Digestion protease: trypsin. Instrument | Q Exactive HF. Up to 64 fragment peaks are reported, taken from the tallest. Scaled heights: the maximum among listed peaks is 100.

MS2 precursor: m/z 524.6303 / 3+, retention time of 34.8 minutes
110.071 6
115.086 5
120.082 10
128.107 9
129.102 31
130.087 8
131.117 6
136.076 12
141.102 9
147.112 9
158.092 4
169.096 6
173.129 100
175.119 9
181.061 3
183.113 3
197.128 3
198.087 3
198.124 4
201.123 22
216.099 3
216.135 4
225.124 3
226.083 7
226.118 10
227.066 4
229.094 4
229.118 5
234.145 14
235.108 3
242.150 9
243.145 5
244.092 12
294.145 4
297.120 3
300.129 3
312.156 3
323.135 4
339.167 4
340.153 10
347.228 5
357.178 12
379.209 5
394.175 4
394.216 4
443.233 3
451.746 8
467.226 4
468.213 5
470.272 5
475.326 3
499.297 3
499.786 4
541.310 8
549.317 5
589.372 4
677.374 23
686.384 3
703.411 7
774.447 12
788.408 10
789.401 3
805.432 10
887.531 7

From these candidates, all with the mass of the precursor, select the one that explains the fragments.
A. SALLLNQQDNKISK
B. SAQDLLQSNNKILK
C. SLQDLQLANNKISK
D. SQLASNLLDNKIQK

Choose C, SLQDLQLANNKISK. Matching b and y ions: 5 for A, 1 for B, 10 for C and 2 for D.

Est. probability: 99%
Assigned peaks:
y1-H2O	129.102
y1-NH3	130.087
y1	147.112
a2	173.129
b2-H2O	183.113
b2	201.123
int(QD-CO)	216.099
y2-H2O	216.135
int(NN)	229.094
int(DL)	229.118
y2	234.145
int(LQ)	242.150
int(NK)	243.145
int(QD)	244.092
int(ANN)	300.129
b3-NH3	312.156
y3	347.228
int(LQD)	357.178
y7-NH3²⁺	379.209
int(NNKI)	470.272
y4	475.326
y9-H2O²⁺	499.297
y9-NH3²⁺	499.786
y5	589.372
y12-H2O²⁺	677.374
y12²⁺	686.384
y6	703.411
y7	774.447
y8	887.531